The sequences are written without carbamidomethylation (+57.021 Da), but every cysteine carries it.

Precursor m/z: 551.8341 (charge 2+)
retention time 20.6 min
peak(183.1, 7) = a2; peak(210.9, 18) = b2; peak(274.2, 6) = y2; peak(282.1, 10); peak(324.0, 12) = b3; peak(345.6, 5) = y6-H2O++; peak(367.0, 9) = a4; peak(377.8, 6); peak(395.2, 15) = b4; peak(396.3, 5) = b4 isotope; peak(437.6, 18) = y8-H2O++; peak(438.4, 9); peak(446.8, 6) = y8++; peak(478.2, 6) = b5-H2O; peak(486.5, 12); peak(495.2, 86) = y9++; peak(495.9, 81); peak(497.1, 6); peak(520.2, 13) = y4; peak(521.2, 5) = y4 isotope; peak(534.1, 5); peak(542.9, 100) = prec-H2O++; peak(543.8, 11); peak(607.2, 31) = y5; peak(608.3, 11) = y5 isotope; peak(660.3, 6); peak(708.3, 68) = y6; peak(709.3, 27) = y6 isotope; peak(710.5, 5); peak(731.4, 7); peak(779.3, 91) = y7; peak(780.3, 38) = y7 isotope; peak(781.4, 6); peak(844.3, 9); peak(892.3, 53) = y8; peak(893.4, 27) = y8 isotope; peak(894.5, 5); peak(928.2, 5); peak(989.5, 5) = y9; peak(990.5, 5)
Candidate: LPIATSFVVR
How sure: firm, 99%
Modified residues: none
Calculated monoisotopic mass: 1101.6546 Da
Mass error: -0.9 ppm
Share of listed intensity explained: 78%
From protein: Large ribosomal subunit protein uL16 (rplP, B2UEL2)
Residues: 125-134
Stretches of unproven order: F7-V8, V9-R10

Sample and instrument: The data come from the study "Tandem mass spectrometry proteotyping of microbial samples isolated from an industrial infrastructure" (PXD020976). The proteins underwent trypsin digestion. MS/MS acquired on LTQ Orbitrap. Expect fragment mass errors of up to 0.5 m/z.